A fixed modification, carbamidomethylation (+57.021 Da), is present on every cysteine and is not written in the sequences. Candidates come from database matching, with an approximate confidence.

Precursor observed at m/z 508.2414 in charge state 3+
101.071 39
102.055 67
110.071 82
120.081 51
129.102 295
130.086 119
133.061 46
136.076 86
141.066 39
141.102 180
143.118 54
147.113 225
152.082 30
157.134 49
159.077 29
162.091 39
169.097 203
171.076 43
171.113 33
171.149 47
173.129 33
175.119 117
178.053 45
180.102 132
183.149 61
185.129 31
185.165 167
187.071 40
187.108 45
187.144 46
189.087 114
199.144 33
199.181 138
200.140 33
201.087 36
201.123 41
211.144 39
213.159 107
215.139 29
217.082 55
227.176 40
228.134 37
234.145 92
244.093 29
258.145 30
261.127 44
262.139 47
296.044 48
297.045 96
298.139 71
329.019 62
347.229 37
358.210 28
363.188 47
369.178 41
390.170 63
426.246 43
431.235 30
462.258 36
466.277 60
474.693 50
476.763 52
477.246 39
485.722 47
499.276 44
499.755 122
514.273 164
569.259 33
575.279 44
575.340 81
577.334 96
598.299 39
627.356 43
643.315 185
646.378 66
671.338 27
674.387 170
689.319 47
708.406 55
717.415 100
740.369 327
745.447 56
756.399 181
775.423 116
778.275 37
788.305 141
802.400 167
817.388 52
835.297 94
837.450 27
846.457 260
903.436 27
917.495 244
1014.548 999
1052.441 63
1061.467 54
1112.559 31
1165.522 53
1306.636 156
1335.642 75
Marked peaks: y1 +K 147.11 | y3 +SE 363.19 | y4 +V 462.26 | y5 +L 575.34 | y7 +GL 745.45 | y10 +DDH 1112.56 | y12 +GH 1306.64 | b2 +SE 217.08 | b7 778.28 | b8 +G 835.30 | b9^2 +L 474.69 | b10 +L 1061.47 | y1-18 129.10 | y1-17 130.09 | y2-18 258.15 | a2 189.09 | imm(E) 102.06 | imm(H) 110.07
Proposed sequence: SEGHDDHGLLVSEK [fairly high]
Monoisotopic mass: 1521.7059 Da; Precursor error: -2.3 ppm; Explained intensity: 19%; Precursor neutral mass: 1521.702 Da

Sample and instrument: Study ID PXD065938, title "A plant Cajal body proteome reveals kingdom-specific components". The sample was prepared from Nicotiana benthamiana. Experimental condition: material: leaf nuclear fractions and isolated Cajal bodies; extract: fluorescence-activated sorted nuclei and particles, crosslink reversed; method: label-free, Orbitrap Exploris 480, top20 HCD; pooled peak list. The sample was digested using trypsin. Multiply charged fragments may be listed at their singly charged m/z, since the data were charge-deconvoluted.